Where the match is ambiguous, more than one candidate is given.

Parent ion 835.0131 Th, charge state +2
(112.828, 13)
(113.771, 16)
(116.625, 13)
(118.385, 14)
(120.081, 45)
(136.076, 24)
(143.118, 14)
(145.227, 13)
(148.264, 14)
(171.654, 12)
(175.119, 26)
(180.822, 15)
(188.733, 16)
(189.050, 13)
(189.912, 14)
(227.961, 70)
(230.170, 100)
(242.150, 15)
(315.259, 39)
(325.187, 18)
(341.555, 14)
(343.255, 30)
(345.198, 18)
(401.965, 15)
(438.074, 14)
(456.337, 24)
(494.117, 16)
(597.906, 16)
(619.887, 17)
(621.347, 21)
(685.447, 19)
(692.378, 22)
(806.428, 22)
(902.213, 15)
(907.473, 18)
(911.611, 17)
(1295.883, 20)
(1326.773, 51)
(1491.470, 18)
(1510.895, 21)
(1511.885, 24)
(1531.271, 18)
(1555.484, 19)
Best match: (+229.16)-ILTQIIVEQLNR [0.90]
Elemental formula: C72[13C]4H134N19[15N]O21; Monoisotopic mass: 1668.0137 Da; Precursor mass error: -1.2 ppm; Share of listed intensity explained: 31%; Bonds covered: 5 of 11; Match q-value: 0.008; Protein: GH05406p (mRpS30, Q9VXP3); Position in protein: 172-183; Organism: Drosophila melanogaster; Residues the ladder does not order: T3-Q4, V7-N11
Peak assignments:
m/z 175.119: y1
m/z 230.170: cleaved tag
m/z 315.259: a1
m/z 343.255: b1
m/z 456.337: b2
m/z 685.447: b4
m/z 911.611: b6
m/z 1326.773: y11

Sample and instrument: organism=Drosophila melanogaster. Conditions of this sample: material: embryos; time: 18-24 h after egg laying; extract: anti-HA immunoprecipitation; mixed conditions: BRWD3-HA IP and Oregon-R control IP, 3 replicates each. Protease: trypsin. Run on Orbitrap Fusion, fragmented with HCD.